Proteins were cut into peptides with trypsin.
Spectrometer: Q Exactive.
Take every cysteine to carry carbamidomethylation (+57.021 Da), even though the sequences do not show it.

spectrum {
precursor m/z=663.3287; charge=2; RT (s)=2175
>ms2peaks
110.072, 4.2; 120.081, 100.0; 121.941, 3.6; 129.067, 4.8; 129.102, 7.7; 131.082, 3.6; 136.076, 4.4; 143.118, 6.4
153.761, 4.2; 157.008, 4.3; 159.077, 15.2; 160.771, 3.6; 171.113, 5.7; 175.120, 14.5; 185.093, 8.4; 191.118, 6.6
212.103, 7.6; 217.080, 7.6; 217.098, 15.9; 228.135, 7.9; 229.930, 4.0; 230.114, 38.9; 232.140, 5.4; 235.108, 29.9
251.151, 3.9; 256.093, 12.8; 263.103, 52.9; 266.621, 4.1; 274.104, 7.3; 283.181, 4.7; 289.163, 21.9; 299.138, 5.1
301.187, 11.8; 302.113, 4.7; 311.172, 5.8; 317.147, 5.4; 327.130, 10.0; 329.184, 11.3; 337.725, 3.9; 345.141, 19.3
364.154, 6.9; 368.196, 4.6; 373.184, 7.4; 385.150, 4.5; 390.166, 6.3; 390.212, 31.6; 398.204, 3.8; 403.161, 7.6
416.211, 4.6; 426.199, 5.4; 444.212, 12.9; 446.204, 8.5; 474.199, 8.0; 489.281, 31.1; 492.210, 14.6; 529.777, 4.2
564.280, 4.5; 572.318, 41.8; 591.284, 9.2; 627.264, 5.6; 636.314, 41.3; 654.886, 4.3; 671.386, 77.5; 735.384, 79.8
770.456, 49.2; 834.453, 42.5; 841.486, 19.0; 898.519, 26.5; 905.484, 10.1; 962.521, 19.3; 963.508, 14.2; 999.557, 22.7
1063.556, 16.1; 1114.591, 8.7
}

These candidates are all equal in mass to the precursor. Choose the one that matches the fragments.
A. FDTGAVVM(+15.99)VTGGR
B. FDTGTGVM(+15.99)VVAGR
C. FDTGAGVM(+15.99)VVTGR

FDTGAVVM(+15.99)VTGGR (A). Matching b and y ions: 16 for A, 7 for B and 9 for C.

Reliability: 0.99
Peaks accounted for: y1 175.120, y2 232.140, y3 289.163, y4 390.212, y5 489.281, y6 636.314, y7 735.384, y7(2+) 368.196, y8 834.453, y9 905.484, y10 962.521, y11 1063.556, b2 263.103, b3 364.154, b5 492.210, b6 591.284, y4-NH3 373.184, y6-CH4SO 572.318, y7-CH4SO 671.386, y8-CH4SO 770.456, y9-CH4SO 841.486, y10-CH4SO 898.519, y11-CH4SO 999.557, y12-CH4SO 1114.591, b4-H2O 403.161, b5-H2O 474.199, a2 235.108, internal-GA 129.067, internal-TG-CO 131.082, internal-AV-CO 143.118, internal-TG 159.077, internal-AV 171.113, internal-TGA-H2O 212.103, internal-GAV 228.135, internal-TGA 230.114, internal-DTG-H2O 256.093, internal-DTG 274.104, internal-TGAV 329.184, internal-DTGA 345.141, imm(F) 120.081